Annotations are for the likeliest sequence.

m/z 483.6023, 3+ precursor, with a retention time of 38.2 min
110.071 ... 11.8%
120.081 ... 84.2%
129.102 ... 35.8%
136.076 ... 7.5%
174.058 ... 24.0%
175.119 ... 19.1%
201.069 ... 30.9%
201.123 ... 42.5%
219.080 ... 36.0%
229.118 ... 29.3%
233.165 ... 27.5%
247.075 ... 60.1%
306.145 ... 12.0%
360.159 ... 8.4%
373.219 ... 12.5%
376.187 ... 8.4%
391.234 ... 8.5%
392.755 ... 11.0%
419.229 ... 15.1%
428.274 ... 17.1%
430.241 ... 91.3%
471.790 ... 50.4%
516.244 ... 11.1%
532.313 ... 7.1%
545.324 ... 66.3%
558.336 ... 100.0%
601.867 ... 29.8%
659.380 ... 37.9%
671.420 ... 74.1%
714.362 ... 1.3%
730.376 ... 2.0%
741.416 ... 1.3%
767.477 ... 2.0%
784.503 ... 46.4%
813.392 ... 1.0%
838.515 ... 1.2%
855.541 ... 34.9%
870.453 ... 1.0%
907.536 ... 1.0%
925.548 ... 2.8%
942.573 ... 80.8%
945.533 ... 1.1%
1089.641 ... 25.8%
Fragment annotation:
m/z 175.12: y1
m/z 373.22: y3
m/z 430.24: y4
m/z 558.34: y5
m/z 671.42: y6
m/z 784.50: y7
m/z 392.76: y7^2
m/z 855.54: y8
m/z 428.27: y8^2
m/z 942.57: y9
m/z 471.79: y9^2
m/z 1089.64: y10
m/z 545.32: y10^2
m/z 601.87: y11^2
m/z 659.38: y12^2
m/z 247.08: b2
m/z 360.16: b3
m/z 767.48: y7-NH3
m/z 838.52: y8-NH3
m/z 925.55: y9-NH3
m/z 219.08: a2
m/z 201.12: internal DL-CO
m/z 229.12: internal DL
m/z 306.15: internal FSA
m/z 376.19: internal DLF
m/z 419.23: internal LFSA
m/z 120.08: imm. F
Best hit: MDLFSALIKGPTR (very strong)
Formula: C65H109N17O18S | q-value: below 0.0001 | From protein: (E3-independent) E2 ubiquitin-conjugating enzyme (UBE2O, Q9C0C9) | Location: 982-994 | Taxon: Homo sapiens | Observed mass: 1447.785 Da | Order not fixed by the main ion series: P11-T12

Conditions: Organism(s): Homo sapiens. enzyme=trypsin. The method of fragmentation was HCD.